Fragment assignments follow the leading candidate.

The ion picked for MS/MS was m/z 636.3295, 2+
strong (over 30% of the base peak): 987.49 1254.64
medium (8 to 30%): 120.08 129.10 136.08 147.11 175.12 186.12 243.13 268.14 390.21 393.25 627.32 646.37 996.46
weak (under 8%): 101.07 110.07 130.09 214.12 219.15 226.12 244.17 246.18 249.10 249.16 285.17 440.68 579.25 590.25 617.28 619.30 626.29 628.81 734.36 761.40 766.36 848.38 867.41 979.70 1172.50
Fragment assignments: y1+ +R = 175.12, y5+ = 646.37, y6+ +D = 761.40, y8+ +PE = 987.49, b2+ +QR = 285.17, b5+ +PED = 626.29, b2-NH3+ = 268.14, a1+ = 101.07, parent-H2O++ = 627.32
Match: QRPEDQVLMR
Confidence: high, 90%
Modified residues: none | Molecular formula: C52H90N18O17S | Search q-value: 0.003 | Order taken from the database: Q1-R2, P3-E4, Q6-M9

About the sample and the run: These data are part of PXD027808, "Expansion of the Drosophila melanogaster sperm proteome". This one is from Drosophila melanogaster. Experimental condition: strain: w1118; material: sperm from seminal vesicles; time: 7 days old; medium: cornmeal medium. Protein digestion was performed with trypsin. Measured on Q Exactive.